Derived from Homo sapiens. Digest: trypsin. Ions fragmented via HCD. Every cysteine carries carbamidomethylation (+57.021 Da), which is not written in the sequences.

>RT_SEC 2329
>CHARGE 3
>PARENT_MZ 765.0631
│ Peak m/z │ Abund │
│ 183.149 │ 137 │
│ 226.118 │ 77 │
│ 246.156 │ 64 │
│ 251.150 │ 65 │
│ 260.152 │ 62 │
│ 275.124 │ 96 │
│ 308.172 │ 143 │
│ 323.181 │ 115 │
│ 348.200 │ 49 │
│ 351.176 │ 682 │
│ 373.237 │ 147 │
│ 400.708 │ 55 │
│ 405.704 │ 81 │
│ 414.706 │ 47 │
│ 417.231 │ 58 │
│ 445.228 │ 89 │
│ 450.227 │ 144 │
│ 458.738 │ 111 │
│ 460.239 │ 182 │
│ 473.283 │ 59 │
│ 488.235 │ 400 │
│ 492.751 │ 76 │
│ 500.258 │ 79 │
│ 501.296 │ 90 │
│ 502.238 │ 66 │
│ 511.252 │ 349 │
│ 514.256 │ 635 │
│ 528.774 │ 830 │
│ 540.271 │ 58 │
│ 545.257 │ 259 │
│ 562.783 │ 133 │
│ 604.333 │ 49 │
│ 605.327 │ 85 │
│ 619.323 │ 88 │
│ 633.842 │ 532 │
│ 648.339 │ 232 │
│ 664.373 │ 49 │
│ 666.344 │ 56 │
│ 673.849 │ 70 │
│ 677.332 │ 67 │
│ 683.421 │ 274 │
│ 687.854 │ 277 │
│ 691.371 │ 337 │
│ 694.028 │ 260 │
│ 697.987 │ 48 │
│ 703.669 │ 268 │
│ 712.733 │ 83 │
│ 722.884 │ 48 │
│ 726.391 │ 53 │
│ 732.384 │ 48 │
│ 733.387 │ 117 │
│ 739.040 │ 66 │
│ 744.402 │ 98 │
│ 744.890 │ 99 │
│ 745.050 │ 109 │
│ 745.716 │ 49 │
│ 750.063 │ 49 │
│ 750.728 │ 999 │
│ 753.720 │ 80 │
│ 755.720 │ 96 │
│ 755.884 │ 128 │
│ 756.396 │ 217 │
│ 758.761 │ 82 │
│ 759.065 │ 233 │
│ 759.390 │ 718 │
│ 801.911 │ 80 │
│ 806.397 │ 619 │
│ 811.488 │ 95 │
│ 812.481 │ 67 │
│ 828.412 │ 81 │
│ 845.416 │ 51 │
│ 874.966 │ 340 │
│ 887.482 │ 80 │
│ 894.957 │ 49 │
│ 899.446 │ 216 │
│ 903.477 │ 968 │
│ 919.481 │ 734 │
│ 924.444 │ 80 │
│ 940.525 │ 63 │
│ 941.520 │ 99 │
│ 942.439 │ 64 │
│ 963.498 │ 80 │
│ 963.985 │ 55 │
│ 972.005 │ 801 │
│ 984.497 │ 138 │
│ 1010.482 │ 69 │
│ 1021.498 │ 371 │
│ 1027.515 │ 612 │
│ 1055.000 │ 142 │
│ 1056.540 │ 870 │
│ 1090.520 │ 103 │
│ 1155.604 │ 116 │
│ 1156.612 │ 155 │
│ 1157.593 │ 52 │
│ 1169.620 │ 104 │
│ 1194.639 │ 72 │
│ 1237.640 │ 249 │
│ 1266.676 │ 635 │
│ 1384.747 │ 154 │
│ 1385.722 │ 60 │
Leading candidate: [Carbamyl]-GIHHGPSVAQPIHLDSTQLSR
Chance of being right: 99%
Could also be: none found
Mods: carbamylation on the N-terminus | Theoretical neutral mass: 2292.1723 Da | Error: -2.1 ppm | Cleavages seen: 13 of 20 | From protein: Kinetochore protein Spc24 (SPC24, Q8NBT2) | Protein's organism: Homo sapiens | Residues whose order the peaks leave open: G1-I2, P6-V8, T17-R21
Annotation:
internal-QP	226.118
internal-IH	251.150
internal-HH	275.124
a3	323.181
internal-PIH	348.200
b3	351.176
b8-H2O++	405.704
b8++	414.706
internal-IHHG	445.228
b9++	450.227
a4	460.239
b4	488.235
b10++	514.256
y9++	528.774
b5	545.257
b11++	562.783
b12++	619.323
y11++	633.842
y18+++	648.339
b13++	687.854
y6	691.371
y19+++	694.028
y13++	733.387
p-H2O+++	759.065
p-NH3+++	759.390
b15++	801.911
y7	806.397
b8	828.412
b16++	845.416
y16++	874.966
y17-NH3++	894.957
b9	899.446
y17++	903.477
y8	919.481
y18-NH3++	963.498
y18++	972.005
b10-NH3	1010.482
y9	1056.540
y10	1169.620
b12	1237.640
y11	1266.676